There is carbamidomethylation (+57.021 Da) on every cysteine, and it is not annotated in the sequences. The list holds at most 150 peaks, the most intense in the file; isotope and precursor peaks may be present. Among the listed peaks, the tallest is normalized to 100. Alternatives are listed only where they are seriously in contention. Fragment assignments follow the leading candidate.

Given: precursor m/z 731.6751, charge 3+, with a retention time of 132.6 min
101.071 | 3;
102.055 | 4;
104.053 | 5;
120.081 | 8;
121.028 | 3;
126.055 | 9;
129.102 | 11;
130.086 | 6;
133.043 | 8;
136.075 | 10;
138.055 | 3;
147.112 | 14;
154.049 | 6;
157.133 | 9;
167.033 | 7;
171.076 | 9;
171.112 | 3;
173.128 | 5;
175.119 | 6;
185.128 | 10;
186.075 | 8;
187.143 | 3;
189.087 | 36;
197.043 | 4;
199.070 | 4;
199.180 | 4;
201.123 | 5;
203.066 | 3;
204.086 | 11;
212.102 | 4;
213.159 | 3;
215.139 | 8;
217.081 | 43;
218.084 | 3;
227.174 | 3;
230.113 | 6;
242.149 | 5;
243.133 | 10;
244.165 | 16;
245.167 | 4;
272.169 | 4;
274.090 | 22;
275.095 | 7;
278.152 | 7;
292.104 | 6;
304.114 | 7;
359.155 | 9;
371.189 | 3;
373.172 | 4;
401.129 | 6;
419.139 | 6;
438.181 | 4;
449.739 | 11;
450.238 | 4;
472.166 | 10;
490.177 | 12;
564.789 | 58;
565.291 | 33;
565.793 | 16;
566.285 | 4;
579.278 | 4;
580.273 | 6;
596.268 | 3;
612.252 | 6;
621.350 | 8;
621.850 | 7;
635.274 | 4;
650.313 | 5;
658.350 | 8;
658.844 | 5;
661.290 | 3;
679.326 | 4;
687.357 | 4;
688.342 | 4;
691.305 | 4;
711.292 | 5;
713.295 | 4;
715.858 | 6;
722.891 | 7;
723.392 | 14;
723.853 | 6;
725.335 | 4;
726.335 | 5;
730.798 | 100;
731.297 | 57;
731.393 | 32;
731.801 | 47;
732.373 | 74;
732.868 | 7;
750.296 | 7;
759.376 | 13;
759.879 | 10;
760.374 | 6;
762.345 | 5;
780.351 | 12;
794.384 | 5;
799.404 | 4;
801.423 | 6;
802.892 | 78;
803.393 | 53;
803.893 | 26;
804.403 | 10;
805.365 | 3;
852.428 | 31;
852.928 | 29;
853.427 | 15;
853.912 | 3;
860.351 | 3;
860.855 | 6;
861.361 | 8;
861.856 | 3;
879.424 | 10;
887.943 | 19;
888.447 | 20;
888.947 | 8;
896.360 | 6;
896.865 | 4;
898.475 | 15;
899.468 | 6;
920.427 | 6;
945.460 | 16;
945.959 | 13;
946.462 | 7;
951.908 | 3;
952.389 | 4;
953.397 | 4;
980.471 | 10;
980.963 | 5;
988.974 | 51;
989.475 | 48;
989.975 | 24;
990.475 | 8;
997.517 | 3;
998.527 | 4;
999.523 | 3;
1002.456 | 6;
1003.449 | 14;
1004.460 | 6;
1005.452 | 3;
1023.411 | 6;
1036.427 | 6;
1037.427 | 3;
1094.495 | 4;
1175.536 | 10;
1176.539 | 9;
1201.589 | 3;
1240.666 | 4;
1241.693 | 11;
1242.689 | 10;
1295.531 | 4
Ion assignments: 102.055 -> E immonium, 120.081 -> F immonium, 171.112 -> internal AV, 175.119 -> y1, 189.087 -> a2, 199.070 -> b2-18, 203.066 -> internal SD, 212.102 -> internal PN, 217.081 -> b2, 218.084 -> b2 iso1, 272.169 -> y2, 304.114 -> b3, 373.172 -> internal SDAV, 401.129 -> b4-18, 419.139 -> b4, 449.739 -> y8^2+, 450.238 -> y8^2+ iso1, 472.166 -> b5-18, 490.177 -> b5, 658.350 -> y11^2+, 715.858 -> y12^2+, 759.376 -> y13^2+, 759.879 -> y13^2+ iso1, 794.384 -> y14-17^2+, 801.423 -> y7, 802.892 -> y14^2+, 803.393 -> y14^2+ iso1, 803.893 -> y14^2+ iso2, 852.428 -> y15^2+, 852.928 -> y15^2+ iso1, 853.427 -> y15^2+ iso2, 879.424 -> y16-17^2+, 887.943 -> y16^2+, 888.447 -> y16^2+ iso1, 888.947 -> y16^2+ iso2, 896.360 -> b17-17^2+, 896.865 -> b17-17^2+ iso1, 898.475 -> y8, 945.460 -> y17^2+, 945.959 -> y17^2+ iso1, 946.462 -> y17^2+ iso2, 980.471 -> y18-17^2+, 988.974 -> y18^2+, 989.475 -> y18^2+ iso1, 989.975 -> y18^2+ iso2, 990.475 -> y18^2+ iso3, 1295.531 -> b12
Matches:
1. SESDAVSSDRNFPNSTNLPR (99%)
PTMs: none
Source protein: E3 ubiquitin-protein ligase XIAP (XIAP, P98170)
Position in protein: 239-258
Precursor neutral mass: 2192.003 Da
Order not shown by the fragments: S1-E2, R10-F12, N14-L18

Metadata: Organism(s): Homo sapiens. Recorded for this sample: material: primary fallopian tube epithelial cells. The peptides result from digestion with trypsin. Fragmentation type: HCD.